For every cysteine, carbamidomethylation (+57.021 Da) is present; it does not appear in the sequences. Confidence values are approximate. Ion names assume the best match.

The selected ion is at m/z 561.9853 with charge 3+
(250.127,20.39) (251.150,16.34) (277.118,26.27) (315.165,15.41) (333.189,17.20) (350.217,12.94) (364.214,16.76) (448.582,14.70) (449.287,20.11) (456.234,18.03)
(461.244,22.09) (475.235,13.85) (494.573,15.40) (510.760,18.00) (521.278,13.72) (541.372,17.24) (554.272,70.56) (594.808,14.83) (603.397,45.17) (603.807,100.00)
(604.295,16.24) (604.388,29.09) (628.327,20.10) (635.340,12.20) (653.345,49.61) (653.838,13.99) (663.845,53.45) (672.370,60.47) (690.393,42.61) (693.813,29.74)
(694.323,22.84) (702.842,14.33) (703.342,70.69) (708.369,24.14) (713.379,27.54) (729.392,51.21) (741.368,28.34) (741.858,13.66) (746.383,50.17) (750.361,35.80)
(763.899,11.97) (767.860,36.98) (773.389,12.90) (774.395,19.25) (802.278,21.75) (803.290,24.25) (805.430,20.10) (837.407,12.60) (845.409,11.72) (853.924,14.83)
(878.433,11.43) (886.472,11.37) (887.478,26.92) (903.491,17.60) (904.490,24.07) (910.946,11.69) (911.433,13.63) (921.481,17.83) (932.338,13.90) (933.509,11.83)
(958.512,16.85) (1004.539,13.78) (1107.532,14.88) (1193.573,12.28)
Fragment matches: y12^3 at 448.582; y12-17^2 at 663.845; y12^2 at 672.370; y6 at 690.393; y13^2 at 729.392; y7 at 805.430; y8 at 933.509; y9 at 1004.539
ID: LLNPELAKDPSFIAR (90%)
Mods: none
Formula: C77H126N20O22
Calculated monoisotopic mass: 1682.9356 Da
Mass error: -0.9 ppm
Backbone bonds with an ion: 6 of 14
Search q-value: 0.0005
Protein: Serine/threonine protein kinase (MXAN_1163, Q1DD50)
Residues the ladder does not order: P4-L6, P10-R15

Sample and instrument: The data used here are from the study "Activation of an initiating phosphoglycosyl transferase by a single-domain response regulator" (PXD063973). The sample comes from Myxococcus xanthus DK 1622. Recorded for this sample: strain: DK1622 background; material: cells. The protease here was trypsin. Instrument: Orbitrap Exploris 480; fragmentation: HCD.